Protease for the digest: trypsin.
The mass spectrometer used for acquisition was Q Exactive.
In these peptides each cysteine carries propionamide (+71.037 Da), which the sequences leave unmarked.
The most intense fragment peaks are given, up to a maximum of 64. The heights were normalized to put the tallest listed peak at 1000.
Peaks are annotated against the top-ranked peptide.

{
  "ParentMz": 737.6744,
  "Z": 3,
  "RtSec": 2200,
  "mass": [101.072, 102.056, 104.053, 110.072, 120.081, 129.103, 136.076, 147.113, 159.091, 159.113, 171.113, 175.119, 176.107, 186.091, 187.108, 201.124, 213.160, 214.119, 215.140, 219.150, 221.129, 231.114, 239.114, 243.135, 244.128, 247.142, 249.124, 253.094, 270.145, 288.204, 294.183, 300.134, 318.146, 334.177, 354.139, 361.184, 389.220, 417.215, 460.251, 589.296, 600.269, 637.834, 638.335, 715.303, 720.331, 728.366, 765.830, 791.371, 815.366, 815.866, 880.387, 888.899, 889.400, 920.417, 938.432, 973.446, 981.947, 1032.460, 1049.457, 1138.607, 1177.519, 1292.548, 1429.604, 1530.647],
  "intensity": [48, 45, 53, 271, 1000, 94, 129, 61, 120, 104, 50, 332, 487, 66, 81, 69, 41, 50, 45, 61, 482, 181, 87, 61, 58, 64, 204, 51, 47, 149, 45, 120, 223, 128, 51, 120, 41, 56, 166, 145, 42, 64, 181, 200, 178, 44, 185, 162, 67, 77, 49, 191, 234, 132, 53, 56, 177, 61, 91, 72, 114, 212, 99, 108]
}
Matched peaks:
mz,ion
101.072,imm Q
102.056,imm E
104.053,imm M
110.072,imm H
120.081,imm F
159.113,SV-CO internal
171.113,VA internal
175.119,y1
187.108,SV internal
201.124,VT internal
219.150,VF-CO internal
221.129,a2
231.114,b2-H2O
239.114,TH internal
247.142,VF internal
249.124,b2
253.094,HD internal
318.146,b3-H2O
334.177,SVF internal
354.139,THD internal
361.184,y3
417.215,b4-H2O
460.251,y4
589.296,y5
715.303,y12++
720.331,y6
765.830,y13++
791.371,y7
815.366,y14++
815.866,y14++ iso1
880.387,y15-NH3++
888.899,y15++
889.400,y15++ iso1
920.417,y8
938.432,y16++
981.947,y17++
1049.457,y9
1177.519,y10
1292.548,y11
1429.604,y12
1530.647,y13
Match: FTSVFVTHDQEEAMEVADR 99%
Mods: none
Formula: C95H143N25O34S
Calculated monoisotopic mass: 2209.9950 Da
Precursor error: +2.9 ppm
Intensity explained: 75%
Bonds covered: 16 of 18
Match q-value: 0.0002